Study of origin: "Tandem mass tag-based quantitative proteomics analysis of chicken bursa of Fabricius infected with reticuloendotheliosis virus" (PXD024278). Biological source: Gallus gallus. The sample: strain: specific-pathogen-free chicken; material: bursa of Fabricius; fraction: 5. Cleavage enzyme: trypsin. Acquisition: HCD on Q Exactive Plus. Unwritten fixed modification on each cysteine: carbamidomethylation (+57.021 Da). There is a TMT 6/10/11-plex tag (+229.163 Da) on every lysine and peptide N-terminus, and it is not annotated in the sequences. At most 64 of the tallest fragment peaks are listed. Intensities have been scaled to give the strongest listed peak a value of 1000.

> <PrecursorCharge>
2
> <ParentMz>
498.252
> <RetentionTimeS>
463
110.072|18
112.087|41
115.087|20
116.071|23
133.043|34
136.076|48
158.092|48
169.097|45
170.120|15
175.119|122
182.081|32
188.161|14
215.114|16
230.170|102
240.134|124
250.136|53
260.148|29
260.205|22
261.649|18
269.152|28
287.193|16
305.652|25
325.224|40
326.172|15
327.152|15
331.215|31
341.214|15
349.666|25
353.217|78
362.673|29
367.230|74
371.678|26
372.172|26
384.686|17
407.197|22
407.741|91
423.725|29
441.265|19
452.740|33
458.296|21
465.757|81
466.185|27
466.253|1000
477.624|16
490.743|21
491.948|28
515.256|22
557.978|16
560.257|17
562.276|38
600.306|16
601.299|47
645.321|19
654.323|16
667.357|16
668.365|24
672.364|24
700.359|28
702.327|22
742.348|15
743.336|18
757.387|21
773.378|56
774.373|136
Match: GM[Oxidation]ACVGR
Posterior probability: 90%
Other contenders: none
Mods: oxidation on M2
Calculated monoisotopic mass: 994.4891 Da
Matched intensity: 48%
Measured neutral mass: 994.489 Da
Explained peaks: y1 175.12; y3 331.22; y5 562.28; b1 287.19; y1-NH3 158.09; y2-NH3 215.11; b3-CH4SO 441.27; b4-CH4SO 601.30; b6-CH4SO 757.39; precursor-CH4SO^2 466.25; R-NH3 immonium 112.09; C(cam) immonium 133.04; cleaved tag 230.17